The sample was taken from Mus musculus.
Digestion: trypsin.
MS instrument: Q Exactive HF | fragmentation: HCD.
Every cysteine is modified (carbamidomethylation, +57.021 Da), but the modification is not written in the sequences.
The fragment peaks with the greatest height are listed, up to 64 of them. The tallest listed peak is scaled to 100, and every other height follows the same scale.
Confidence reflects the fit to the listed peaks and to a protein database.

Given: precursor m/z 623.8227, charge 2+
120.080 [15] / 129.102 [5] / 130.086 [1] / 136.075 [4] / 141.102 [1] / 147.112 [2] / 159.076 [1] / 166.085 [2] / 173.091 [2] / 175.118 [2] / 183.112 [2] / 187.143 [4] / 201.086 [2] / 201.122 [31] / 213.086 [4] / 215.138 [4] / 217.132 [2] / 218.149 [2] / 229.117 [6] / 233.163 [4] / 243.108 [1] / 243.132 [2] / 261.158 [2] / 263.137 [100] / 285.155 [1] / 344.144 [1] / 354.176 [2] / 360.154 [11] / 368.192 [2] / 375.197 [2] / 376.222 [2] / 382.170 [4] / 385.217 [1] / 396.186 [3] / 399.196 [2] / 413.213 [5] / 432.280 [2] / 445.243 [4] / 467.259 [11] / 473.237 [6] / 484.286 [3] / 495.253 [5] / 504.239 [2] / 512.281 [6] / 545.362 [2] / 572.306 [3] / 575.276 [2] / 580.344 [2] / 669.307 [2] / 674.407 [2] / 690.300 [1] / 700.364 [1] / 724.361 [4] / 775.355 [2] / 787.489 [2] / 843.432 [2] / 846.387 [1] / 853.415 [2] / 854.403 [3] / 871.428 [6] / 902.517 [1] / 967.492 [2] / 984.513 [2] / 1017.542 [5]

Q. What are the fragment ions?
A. y1 at 166.085 | y2 at 263.137 | y3 at 376.222 | b4 at 285.155 | b5 at 399.196 | b6 at 512.281 | b8 at 724.361 | b9 at 871.428 | b10 at 984.513 | b5-17 at 382.170 | b6-17 at 495.253 | b9-18 at 853.415 | b9-17 at 854.403 | b10-17 at 967.492 | a2 at 129.102 | a6 at 484.286 | a9 at 843.432 | int PD at 213.086 | int FL-28 at 233.163 | int AGN at 243.108 | int FL at 261.158 | int PDF at 360.154 | int LPDF at 473.237 | imm F at 120.080

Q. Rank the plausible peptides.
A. VGAGNLPDFLPF
Conf.: 99%
Could also be: none close

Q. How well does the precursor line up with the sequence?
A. Calculation gives m/z 623.8270, hence an error of -6.8 ppm.

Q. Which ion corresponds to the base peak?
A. The ion at m/z 263.137 is y2, corresponding to the last 2 residues (PF), charge 1+.